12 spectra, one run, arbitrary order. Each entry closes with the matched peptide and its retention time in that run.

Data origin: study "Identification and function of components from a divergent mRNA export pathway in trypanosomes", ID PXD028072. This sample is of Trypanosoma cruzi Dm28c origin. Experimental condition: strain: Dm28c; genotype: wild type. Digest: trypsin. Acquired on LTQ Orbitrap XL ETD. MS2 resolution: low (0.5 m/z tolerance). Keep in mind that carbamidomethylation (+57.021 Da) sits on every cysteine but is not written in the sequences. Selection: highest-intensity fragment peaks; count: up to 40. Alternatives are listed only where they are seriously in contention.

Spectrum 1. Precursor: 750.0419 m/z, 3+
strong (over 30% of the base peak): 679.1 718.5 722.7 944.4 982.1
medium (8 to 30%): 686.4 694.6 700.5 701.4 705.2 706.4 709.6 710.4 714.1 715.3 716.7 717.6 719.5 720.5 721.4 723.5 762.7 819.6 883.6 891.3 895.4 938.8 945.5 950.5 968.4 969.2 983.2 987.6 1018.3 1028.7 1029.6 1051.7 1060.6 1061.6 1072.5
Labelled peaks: y6 (700.5), b12²⁺ (710.4), b15²⁺ (895.4), y8 (944.4), y8 iso1 (945.5), b17²⁺ (987.6), b18²⁺ or y18-H2O²⁺ (1051.7), y18²⁺ (1060.6), y9 (1072.5)
Match: KGM(ox)ETENEQLKDELQIAQK (prob. 99%)
Elution time: 38.7 minutes

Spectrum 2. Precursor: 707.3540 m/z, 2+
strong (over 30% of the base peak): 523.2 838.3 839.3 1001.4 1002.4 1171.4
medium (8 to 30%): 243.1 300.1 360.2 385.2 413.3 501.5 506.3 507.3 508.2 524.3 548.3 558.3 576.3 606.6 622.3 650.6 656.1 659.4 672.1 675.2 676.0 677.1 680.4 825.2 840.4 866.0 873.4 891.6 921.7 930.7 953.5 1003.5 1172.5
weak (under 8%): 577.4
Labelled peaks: b2 (243.1), b3 (300.1), y3 (360.2), a4 (385.2), b4 (413.3), y8²⁺ (501.5), y4 (523.2), y4 iso1 (524.3), a5 (548.3), b5-H2O (558.3), b5 (576.3), y5 (622.3), y7 (838.3), y7 iso1 (839.3), b8-H2O (873.4), b8 (891.6), y8 (1001.4), y8 iso1 (1002.4), y10 (1171.4), y10 iso1 (1172.5)
Match: LEGLYESVYNAR (prob. 99%)
Elution time: 49.4 minutes

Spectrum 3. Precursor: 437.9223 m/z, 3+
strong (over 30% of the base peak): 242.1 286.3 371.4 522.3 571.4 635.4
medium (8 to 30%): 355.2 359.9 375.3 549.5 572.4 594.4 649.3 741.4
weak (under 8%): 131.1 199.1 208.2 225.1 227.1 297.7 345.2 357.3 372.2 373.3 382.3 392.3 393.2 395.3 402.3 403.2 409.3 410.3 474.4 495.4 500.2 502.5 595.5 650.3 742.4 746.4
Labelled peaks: y5²⁺ (286.3), b6²⁺ (297.7), y3 (345.2), y6²⁺ (359.9), b7²⁺ (371.4), y7²⁺ (409.3), y4 (474.4), b5 (495.4), y5 (571.4), y5 iso1 (572.4), b6 (594.4), b6 iso1 (595.5), b7 (741.4), b7 iso1 (742.4)
Match: GRPIAVFPEGLR (prob. 99%)
Elution time: 46.3 minutes

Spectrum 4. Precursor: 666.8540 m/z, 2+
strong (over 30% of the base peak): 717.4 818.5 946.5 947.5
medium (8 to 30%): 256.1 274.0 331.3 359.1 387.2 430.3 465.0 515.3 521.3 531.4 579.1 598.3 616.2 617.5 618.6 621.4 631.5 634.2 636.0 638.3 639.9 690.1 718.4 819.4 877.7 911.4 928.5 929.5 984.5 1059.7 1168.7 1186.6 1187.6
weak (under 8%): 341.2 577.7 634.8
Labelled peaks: b3-H2O (256.1), b3 (274.0), y3 (331.3), a4 or y7²⁺ (359.1), b4 (387.2), y4 (430.3), b5 (515.3), y10-H2O²⁺ (521.3), y5 (531.4), b6-H2O (598.3), b6 (616.2), y12²⁺ (638.3), y7 (717.4), y7 iso1 (718.4), y8 (818.5), y8 iso1 (819.4), y9-H2O (928.5), y9 (946.5), y9 iso1 (947.5), b10-H2O (984.5), y10 (1059.7), b12-H2O (1168.7), b12 (1186.6), b12 iso1 (1187.6)
Match: GTDIQTGETVAIK (prob. 99%)
Elution time: 39.3 minutes

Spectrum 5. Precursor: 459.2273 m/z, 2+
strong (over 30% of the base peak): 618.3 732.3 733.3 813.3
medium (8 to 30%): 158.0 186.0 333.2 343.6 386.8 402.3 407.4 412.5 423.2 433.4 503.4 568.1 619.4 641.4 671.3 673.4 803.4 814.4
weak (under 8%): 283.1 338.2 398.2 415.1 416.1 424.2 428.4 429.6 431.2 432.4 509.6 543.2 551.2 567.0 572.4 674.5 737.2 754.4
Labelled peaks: a2 (158.0), b2 (186.0), b3-NH3 (283.1), y2 (333.2), b4-NH3 (398.2), y7²⁺ (402.3), b4 (415.1), y4 (503.4), y5 (618.3), y5 iso1 (619.4), y6 (732.3), y6 iso1 (733.3), b7-NH3 (754.4), y7 (803.4)
Match: NANDGLWK (prob. 99%)
Elution time: 37.1 minutes

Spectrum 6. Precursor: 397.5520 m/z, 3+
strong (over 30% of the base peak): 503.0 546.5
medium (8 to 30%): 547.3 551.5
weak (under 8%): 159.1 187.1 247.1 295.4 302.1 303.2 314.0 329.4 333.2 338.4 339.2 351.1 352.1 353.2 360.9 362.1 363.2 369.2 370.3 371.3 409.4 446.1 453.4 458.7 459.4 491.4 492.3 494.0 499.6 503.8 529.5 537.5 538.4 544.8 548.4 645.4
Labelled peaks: b2 (187.1), y2 (333.2), y5²⁺ (338.4), y3 (446.1), y7²⁺ (453.4), y8²⁺ (503.0), y9²⁺ (546.5)
Match: VSVDDKTLWK (prob. 99%)
Elution time: 40.3 minutes

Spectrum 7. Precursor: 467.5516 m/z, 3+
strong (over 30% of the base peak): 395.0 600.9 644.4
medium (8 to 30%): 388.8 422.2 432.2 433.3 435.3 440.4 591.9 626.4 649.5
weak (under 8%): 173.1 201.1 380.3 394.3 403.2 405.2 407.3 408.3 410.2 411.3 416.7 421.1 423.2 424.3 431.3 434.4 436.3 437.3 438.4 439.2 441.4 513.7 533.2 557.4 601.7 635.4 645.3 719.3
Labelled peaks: a2 (173.1), b2 (201.1), y12-H2O³⁺ (395.0), y8²⁺ (416.7), b5 (432.2), y10²⁺ (513.7), y5 (533.2), y11²⁺ (557.4), y12-H2O²⁺ (591.9), y12²⁺ (600.9), y13²⁺ (644.4), y7 (719.3)
Match: ISSSGHIGEGDADR (prob. 99%)
Elution time: 25.0 minutes

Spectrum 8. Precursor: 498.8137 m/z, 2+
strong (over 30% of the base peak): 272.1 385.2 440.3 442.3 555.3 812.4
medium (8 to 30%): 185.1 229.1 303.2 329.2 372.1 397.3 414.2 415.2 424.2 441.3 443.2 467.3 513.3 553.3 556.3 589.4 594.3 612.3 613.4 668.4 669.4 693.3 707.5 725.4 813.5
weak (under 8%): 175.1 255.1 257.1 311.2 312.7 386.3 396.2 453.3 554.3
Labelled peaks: y1 (175.1), b2 (185.1), y2-NH3 (255.1), y2 (272.1), b4-H2O (311.2), b4 (329.2), y3 (385.2), y3 iso1 (386.3), a5 (414.2), b5-H2O (424.2), b5 (442.3), y4-NH3 (467.3), b6 (513.3), y5 (555.3), y5 iso1 (556.3), b7-H2O (594.3), b7 (612.3), b7 iso1 (613.4), y6 (668.4), y6 iso1 (669.4), b8-H2O (707.5), b8 (725.4), y8 (812.4), y8 iso1 (813.5)
Match: LAGSLAVIPR (prob. 99%)
Elution time: 47.2 minutes

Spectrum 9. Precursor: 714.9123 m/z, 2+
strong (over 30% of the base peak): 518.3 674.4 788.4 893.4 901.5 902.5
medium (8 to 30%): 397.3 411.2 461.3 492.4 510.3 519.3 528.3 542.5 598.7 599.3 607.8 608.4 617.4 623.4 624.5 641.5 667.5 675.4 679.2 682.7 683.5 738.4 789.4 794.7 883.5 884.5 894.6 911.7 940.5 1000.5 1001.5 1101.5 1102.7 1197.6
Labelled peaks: b4-H2O (411.2), y5 (461.3), b5-H2O (510.3), y6 (518.3), y6 iso1 (519.3), b5 (528.3), y13²⁺ (607.8), y7 (617.4), b6-H2O (623.4), b6-H2O iso1 (624.5), b6 (641.5), y8 (674.4), y8 iso1 (675.4), b7-NH3 (738.4), y9 (788.4), y9 iso1 (789.4), a9 or y10-H2O (883.5), y10-NH3 (884.5), y10 (901.5), y10 iso1 (902.5), b9 (911.7), a10 (940.5), y11 (1000.5), y11 iso1 (1001.5), y12 (1101.5), y12 iso1 (1102.7), b13 or y13-NH3 (1197.6)
Match: TLLTVLNGVGSAAGR (prob. 99%)
Elution time: 57.8 minutes

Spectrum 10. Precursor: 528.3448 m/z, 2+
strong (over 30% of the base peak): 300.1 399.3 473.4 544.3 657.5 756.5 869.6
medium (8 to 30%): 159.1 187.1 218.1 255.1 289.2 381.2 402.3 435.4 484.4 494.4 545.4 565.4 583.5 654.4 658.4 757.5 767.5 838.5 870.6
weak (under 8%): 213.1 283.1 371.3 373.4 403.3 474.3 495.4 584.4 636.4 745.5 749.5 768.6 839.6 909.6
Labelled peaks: a2 (159.1), b2 (187.1), y2 (218.1), y3 (289.2), b3 (300.1), a4 (371.3), b4-H2O (381.2), b4 (399.3), y4 (402.3), y4 iso1 (403.3), y9²⁺ (435.4), y5 (473.4), y5 iso1 (474.3), a5 (484.4), b5-H2O (494.4), b5-H2O iso1 (495.4), y6 (544.3), y6 iso1 (545.4), b6-H2O (565.4), b6 (583.5), b6 iso1 (584.4), b7-H2O (636.4), b7 (654.4), y7 (657.5), y7 iso1 (658.4), b8-H2O (749.5), y8 (756.5), y8 iso1 (757.5), b8 (767.5), b8 iso1 (768.6), b9 (838.5), b9 iso1 (839.6), y9 (869.6), y9 iso1 (870.6), b10 (909.6)
Match: SVLVLAALAAK (prob. 99%)
Elution time: 59.0 minutes

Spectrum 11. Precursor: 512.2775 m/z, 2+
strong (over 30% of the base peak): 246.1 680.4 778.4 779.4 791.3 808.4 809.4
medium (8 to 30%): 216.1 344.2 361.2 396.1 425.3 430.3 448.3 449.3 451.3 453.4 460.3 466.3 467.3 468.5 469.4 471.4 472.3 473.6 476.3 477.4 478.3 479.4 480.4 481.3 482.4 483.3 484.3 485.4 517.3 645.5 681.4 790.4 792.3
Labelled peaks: b2 (216.1), y2 (246.1), b3 (344.2), y3 (361.2), y4 (460.3), y5 (517.3), y6 (680.4), y6 iso1 (681.4), b7 (778.4), b7 iso1 (779.4), y7-H2O (790.4), y7-NH3 (791.3), y7-NH3 iso1 (792.3), y7 (808.4)
Match: SKQYGVDVK (prob. 99%)
Elution time: 25.6 minutes

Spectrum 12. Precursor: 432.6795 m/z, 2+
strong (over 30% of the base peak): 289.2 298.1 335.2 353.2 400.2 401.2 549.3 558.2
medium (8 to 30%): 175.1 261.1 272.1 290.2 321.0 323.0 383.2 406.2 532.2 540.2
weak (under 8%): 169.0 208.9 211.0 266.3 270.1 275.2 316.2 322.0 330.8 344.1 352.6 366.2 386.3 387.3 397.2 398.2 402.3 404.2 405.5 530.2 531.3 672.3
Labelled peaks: b2-H2O (169.0), y1 (175.1), y2-NH3 (272.1), y4²⁺ (275.2), y2 (289.2), b3-H2O (298.1), b3 (316.2), y4-H2O (531.3), y4-NH3 (532.2), y4 (549.3), b5-H2O (558.2), b6-H2O (672.3)
Match: EGEMENR (prob. 90%)
Elution time: 19.8 minutes